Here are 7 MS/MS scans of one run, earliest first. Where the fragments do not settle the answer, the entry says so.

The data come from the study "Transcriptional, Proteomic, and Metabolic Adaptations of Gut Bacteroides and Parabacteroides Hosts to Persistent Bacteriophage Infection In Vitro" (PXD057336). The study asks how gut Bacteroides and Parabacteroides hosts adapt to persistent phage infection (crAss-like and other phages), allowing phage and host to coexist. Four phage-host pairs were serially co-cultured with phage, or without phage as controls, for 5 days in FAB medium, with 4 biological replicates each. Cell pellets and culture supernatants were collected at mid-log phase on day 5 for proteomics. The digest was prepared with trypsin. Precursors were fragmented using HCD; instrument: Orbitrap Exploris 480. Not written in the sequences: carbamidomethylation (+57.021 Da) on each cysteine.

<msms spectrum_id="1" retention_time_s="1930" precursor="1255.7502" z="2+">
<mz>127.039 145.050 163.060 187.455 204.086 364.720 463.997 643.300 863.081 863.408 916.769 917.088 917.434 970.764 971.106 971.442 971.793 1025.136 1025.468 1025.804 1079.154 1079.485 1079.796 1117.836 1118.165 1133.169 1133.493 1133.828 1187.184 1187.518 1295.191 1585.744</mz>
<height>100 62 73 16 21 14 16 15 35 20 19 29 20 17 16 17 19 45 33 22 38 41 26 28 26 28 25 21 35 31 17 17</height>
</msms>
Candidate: no confident match

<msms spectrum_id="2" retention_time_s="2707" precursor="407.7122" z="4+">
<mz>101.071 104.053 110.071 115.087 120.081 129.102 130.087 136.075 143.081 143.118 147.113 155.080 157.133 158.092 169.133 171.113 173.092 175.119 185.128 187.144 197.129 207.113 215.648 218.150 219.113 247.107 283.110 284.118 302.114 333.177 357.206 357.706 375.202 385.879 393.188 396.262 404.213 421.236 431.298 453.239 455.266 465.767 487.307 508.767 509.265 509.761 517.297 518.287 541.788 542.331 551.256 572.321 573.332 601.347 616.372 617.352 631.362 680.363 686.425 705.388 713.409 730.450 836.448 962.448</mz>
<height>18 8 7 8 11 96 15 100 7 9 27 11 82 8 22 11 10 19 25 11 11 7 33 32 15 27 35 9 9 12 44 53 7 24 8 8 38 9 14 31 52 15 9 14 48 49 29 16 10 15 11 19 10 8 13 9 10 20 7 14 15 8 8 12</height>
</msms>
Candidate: no confident match
Several fragments fit a peptide of similar m/z: KLATQYLADAK (3+, m/z 407.90): y(1) 147.113, y(2) 218.150, y(3) 333.177, y(4) 404.213, y(5) 517.297, b(5) 542.331, y(6) 680.363, b(6) 705.388

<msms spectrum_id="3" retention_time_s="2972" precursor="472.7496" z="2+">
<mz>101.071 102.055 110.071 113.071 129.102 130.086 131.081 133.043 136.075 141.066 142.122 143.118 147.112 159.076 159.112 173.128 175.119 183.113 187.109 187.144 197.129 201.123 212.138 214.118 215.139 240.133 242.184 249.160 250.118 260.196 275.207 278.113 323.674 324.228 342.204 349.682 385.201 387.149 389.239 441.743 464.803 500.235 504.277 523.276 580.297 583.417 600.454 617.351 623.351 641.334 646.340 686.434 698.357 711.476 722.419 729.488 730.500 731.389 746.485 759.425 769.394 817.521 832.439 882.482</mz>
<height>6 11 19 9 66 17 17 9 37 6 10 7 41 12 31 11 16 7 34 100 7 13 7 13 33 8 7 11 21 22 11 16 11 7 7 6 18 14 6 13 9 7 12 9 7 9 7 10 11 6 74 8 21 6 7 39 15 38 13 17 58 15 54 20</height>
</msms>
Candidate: no peptide assigned
Several fragments fit a peptide of similar m/z: GTVNYIAGHTLDR (3+, m/z 472.91): b(2) 159.076, y(1) 175.119, y(4) 504.277, y(5) 641.334, y(6) 698.357, y(7) 769.394, y(8) 882.482

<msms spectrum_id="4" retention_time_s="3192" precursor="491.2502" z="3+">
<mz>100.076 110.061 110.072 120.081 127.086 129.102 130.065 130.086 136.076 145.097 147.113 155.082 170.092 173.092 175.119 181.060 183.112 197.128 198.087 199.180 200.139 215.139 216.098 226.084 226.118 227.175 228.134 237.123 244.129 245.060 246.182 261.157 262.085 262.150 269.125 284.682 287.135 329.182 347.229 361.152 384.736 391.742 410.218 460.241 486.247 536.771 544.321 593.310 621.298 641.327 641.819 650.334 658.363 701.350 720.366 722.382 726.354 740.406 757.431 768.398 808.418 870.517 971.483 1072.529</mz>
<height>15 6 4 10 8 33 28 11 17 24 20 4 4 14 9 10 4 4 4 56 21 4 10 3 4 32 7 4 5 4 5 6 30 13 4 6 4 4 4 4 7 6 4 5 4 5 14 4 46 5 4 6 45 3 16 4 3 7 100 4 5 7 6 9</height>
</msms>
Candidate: unassigned

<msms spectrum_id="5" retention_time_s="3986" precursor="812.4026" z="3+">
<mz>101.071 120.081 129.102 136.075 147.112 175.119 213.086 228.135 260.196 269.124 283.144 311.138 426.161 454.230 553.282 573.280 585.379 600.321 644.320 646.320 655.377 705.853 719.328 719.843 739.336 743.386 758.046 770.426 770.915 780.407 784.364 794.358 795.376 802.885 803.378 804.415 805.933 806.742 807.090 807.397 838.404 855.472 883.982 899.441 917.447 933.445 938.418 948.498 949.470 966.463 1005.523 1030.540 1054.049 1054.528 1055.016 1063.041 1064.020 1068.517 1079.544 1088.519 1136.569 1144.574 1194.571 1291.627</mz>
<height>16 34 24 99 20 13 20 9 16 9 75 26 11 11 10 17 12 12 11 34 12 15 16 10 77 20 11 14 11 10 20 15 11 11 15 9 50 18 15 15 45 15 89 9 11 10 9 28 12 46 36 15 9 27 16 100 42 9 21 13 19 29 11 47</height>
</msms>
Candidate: GKGCAVAVSSLNPDIQVGENYTR
Certainty: near certain
Peak assignments:
101.071,imm Q
136.075,imm Y
175.119,y(1)
454.230,int. PDIQ
573.280,b(6)
644.320,b(7)
646.320,y(11)^2
739.336,y(6)
743.386,b(8)
838.404,y(7)
899.441,b(10)-H2O
917.447,b(10)
933.445,b(19)-NH3^2
966.463,y(8)
1030.540,b(11)
1079.544,y(9)
1088.519,y(20)-NH3^2
1144.574,b(12)
1194.571,y(10)
1291.627,y(11)

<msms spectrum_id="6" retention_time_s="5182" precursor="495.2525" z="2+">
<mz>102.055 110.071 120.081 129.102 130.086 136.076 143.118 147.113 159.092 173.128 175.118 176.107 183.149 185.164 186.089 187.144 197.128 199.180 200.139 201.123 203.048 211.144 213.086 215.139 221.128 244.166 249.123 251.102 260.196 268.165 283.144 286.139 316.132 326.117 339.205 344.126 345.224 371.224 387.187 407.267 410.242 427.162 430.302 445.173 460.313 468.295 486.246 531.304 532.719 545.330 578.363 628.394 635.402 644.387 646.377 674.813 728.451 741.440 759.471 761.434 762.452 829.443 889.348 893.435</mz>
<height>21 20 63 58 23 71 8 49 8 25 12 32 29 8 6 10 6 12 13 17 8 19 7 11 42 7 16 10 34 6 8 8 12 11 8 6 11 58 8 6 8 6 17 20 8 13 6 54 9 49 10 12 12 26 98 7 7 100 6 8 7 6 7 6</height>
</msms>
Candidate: no confident match

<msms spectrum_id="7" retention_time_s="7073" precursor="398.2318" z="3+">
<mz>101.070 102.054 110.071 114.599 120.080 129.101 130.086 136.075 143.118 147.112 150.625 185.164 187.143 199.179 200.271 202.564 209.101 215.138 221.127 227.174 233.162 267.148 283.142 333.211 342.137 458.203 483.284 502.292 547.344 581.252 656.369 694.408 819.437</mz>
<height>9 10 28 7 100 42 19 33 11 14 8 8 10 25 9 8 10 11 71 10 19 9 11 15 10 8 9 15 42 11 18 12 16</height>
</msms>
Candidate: unknown